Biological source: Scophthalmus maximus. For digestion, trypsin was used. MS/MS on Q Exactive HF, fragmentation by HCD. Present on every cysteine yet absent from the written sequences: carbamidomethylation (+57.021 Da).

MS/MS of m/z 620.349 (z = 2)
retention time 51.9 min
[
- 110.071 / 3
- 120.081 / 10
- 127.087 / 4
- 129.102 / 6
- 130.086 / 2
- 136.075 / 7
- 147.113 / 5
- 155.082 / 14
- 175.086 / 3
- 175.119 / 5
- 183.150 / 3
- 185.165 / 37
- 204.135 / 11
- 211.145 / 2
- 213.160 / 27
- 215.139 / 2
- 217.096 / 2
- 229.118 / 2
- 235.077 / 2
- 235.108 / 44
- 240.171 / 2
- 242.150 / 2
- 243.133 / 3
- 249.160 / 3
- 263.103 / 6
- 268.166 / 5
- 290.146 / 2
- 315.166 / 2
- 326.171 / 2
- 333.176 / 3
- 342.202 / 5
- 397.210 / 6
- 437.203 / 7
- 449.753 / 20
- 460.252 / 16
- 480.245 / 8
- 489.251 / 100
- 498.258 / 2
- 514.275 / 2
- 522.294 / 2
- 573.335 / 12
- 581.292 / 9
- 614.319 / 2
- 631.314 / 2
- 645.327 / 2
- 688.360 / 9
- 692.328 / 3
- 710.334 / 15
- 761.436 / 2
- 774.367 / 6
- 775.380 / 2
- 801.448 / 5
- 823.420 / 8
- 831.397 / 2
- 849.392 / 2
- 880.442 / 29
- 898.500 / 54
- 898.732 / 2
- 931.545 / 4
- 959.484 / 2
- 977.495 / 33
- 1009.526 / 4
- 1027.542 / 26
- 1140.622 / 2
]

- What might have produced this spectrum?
  VIEPLDIGIDR, probability 99%

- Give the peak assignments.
  175.119 (y1), 185.165 (a2), 213.160 (b2), 290.146 (y2), 326.171 (PLD internal), 342.202 (b3), 449.753 (y8^2+), 460.252 (y4), 514.275 (y9^2+), 573.335 (y5), 688.360 (y6), 801.448 (y7), 898.500 (y8), 1009.526 (y9-H2O), 1027.542 (y9), 1140.622 (y10)
Probable co-eluting peptide: DFPGIETFEGK/2 at m/z 620.30, with 147.113 (y1), 204.135 (y2), 263.103 (b2), 333.176 (y3), 480.245 (y4), 581.292 (y5), 710.334 (y6), 823.420 (y7), 880.442 (y8), 977.495 (y9)